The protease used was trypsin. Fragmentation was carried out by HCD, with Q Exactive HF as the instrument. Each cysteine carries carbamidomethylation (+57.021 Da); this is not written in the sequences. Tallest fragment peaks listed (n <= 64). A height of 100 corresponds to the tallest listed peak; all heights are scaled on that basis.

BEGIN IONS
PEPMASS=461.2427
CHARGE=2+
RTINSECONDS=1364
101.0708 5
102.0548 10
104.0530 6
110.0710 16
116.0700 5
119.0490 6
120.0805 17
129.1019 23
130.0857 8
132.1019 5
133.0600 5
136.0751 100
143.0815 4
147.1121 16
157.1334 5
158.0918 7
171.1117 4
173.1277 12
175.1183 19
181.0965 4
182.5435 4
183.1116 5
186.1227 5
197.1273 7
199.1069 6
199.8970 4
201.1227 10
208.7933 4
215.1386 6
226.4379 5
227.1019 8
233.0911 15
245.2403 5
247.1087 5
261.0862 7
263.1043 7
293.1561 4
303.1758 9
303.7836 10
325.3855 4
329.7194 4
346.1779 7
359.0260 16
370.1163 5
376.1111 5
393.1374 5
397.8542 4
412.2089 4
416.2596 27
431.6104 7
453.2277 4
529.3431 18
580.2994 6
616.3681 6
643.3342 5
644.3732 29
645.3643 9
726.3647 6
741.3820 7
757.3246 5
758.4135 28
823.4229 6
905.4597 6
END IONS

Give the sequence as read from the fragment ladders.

The precursor sits at m/z 461.2427 with charge 2+, so the neutral mass is 920.471 Da.

y-ion series, C-terminus onward, starting at 19.018 (water plus a proton):
y1 175.1183: +156.1005 = R
y2 303.1758: +128.0575 = Q
y3 416.2596: +113.0838 = L/I
y4 529.3431: +113.0835 = L/I
y5 644.3732: +115.0301 = D
y6 758.4135: +114.0403 = N
MH+ exceeds the last y ion by 163.06, corresponding to Y

Peptide match YNDIIQR; calc. mass 920.472 Da. The steps do not tell L from I, so the letters chosen there are not shown by the ladders.

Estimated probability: 99%
Identified fragments: 101.0708: immonium Q, 136.0751: immonium Y, 158.0918: y1-NH3, 175.1183: y1, 261.0862: b2-NH3, 303.1758: y2, 376.1111: b3-NH3, 393.1374: b3, 416.2596: y3, 529.3431: y4, 644.3732: y5, 741.3820: y6-NH3, 758.4135: y6